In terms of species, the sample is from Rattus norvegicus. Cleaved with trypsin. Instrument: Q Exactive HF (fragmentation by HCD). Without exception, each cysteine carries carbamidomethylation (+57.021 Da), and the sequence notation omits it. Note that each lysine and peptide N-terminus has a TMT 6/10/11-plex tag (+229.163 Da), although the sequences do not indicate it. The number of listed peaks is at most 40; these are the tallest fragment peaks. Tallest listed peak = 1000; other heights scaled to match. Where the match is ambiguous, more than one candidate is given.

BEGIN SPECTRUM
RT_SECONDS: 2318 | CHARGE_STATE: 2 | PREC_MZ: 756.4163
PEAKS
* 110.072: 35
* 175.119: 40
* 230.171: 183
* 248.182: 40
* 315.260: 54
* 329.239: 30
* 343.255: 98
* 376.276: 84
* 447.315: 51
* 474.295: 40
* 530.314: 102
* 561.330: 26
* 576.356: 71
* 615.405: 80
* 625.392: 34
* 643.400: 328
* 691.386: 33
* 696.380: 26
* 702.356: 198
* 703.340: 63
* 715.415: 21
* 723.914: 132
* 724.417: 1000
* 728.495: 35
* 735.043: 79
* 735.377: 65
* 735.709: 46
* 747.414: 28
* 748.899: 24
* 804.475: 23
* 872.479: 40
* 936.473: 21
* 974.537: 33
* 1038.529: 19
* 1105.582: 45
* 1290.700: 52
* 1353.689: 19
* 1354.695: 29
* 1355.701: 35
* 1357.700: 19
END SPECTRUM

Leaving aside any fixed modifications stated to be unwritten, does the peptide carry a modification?
Yep: oxidation on M4.

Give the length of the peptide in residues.
It contains 9 residues.

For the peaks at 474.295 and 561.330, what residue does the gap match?
Gap of 87.035 observed, consistent with residue mass 87.032 for serine (S).

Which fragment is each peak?
* 724.417 = precursor-CH4SO(2+)
* 230.171 = tag ion
* 343.255 = b1
* 376.276 = y1
* 576.356 = y3
* 315.260 = a1
* 447.315 = y2
* 1105.582 = y8-CH4SO
* 474.295 = b2
* 872.479 = b6-CH4SO
* 691.386 = y4
* 974.537 = y7-CH4SO
* 747.414 = precursor-H2O(2+)
* 561.330 = b3
* 804.475 = y5
* 936.473 = b6
* 1038.529 = y7

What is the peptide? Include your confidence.
IMSM(ox)IDEAK, probability 0.99

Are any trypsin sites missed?
No.

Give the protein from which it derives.
Apolipoprotein A-I (Apoa1, P04639), residues 246 to 254.

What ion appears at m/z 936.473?
The peak at m/z 936.473 belongs to b6, i.e. the first 6 residues (IMSMID), charge 1+.

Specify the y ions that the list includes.
y1, y2, y3, y4, y5 and y7.